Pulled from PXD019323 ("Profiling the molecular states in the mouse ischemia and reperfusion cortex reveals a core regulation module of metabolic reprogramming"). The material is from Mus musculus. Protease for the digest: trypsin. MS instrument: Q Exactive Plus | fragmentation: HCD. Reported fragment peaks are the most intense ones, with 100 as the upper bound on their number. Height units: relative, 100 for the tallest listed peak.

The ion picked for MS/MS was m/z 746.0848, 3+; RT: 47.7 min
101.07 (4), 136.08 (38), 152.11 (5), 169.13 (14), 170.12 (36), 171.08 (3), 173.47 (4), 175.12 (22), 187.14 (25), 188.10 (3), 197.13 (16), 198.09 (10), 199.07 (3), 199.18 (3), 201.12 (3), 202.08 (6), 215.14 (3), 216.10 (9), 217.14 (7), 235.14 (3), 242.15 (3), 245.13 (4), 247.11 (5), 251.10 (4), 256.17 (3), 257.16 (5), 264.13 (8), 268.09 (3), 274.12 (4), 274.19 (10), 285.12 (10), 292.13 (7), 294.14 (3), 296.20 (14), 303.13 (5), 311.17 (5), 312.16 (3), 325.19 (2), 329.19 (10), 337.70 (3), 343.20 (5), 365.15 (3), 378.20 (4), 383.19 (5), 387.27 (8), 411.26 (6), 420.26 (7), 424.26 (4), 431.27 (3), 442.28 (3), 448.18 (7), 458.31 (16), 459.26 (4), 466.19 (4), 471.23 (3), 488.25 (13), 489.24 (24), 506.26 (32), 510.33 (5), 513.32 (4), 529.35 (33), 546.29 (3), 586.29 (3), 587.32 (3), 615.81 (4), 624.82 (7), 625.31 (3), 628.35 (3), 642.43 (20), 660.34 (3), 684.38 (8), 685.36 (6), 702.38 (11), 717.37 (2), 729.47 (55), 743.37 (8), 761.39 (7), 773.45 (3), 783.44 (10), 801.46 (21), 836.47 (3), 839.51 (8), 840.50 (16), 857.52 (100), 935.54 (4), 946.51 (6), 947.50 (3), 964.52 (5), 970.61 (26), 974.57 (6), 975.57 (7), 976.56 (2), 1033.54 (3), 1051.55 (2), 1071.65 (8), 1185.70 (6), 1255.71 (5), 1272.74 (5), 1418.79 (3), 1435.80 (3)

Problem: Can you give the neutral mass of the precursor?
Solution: (m/z − 1.00728) × 3 = 2235.233 Da.

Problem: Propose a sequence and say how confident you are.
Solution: QYK(hib)PVVYSNTIQSLAAIVR (confidence 90%)

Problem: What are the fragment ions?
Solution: a1 101.07, imm. Y 136.08, internal-PV-CO 169.13, y1 175.12, internal-TI-CO 187.14, internal-NT-CO 188.10, internal-PV 197.13, internal-NT-H2O 198.09, internal-SL 201.12, internal-SN 202.08, internal-TI 215.14, internal-NT 216.10, internal-IQ 242.15, internal-YS 251.10, internal-LAA 256.17, y2-NH3 257.16, a2 264.13, b2-H2O 274.12, y2 274.19, internal-SNT-H2O 285.12, b2 292.13, internal-PVV 296.20, internal-SNT 303.13, internal-TIQ-H2O 325.19, internal-TIQ 343.20, internal-YSN 365.15, internal-YK(hib) 378.20, y3 387.27, internal-K(hib)PV 411.26, y8-H2O++ 420.26, y4 458.31, internal-PVVY 459.26, internal-YSNT 466.19, b3-H2O 488.25, b3-NH3 489.24, b3 506.26, internal-K(hib)PVV 510.33, y5 529.35, internal-PVVYS 546.29, b4-NH3 586.29, b10-H2O++ 624.82, b10-NH3++ 625.31, y12-NH3++ 628.35, y6 642.43, b5-H2O 684.38, b5-NH3 685.36, b5 702.38, y7 729.47, a6 773.45, b6-H2O 783.44, b6 801.46, y8-H2O 839.51, y8-NH3 840.50, y8 857.52, b7-H2O 946.51, b7-NH3 947.50, b7 964.52, y9 970.61, b8-H2O 1033.54, b8 1051.55, y10 1071.65, y11 1185.70, y12-NH3 1255.71, y12 1272.74, y13 1435.80

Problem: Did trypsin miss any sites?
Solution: None.

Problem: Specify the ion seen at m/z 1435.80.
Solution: That's y13 at m/z 1435.80, in other words the last 13 residues (YSNTIQSLAAIVR), charge 1+.